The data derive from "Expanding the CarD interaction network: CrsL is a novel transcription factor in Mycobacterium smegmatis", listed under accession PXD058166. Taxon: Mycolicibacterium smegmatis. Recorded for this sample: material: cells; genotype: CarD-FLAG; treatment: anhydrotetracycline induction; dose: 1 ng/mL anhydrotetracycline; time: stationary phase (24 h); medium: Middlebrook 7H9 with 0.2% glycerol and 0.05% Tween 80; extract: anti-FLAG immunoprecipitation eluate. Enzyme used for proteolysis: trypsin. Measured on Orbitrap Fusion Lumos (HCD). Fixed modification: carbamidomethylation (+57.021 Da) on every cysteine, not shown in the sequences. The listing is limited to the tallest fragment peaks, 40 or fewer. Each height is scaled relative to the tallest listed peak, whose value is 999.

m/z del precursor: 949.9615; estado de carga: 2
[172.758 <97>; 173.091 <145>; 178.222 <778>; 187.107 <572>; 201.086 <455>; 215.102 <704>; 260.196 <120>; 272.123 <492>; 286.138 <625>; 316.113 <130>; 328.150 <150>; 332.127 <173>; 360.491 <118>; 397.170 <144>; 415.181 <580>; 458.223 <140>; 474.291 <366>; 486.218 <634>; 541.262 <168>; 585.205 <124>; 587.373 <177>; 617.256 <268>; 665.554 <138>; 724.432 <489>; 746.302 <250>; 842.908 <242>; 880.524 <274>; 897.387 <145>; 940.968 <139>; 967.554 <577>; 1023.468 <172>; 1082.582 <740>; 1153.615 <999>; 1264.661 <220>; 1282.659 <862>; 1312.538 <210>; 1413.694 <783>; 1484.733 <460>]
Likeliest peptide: DVAEAMEADSGVHLDVLK
ID confidence: 99%
PTMs: none
Formula: C80H131N21O30S
Calculated mass: 1897.9091 Da
Bonds covered: 13 of 17
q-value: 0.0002
From protein: Glycerol kinase (glpK, I7FVN6)
Stretches of unproven order: D1-V2, G11-V12, D15-V16, L17-K18
Peak assignments:
m/z 173.091: internal-AE-CO
m/z 187.107: a2
m/z 201.086: internal-AE
m/z 215.102: b2
m/z 260.196: y2
m/z 272.123: internal-AEA
m/z 286.138: b3
m/z 316.113: internal-EAD
m/z 332.127: internal-EAM
m/z 397.170: b4-H2O
m/z 415.181: b4
m/z 458.223: a5
m/z 474.291: y4
m/z 486.218: b5
m/z 587.373: y5
m/z 617.256: b6
m/z 724.432: y6
m/z 746.302: b7
m/z 842.908: y16²⁺
m/z 880.524: y8
m/z 967.554: y9
m/z 1082.582: y10
m/z 1153.615: y11
m/z 1282.659: y12
m/z 1312.538: b13
m/z 1413.694: y13
m/z 1484.733: y14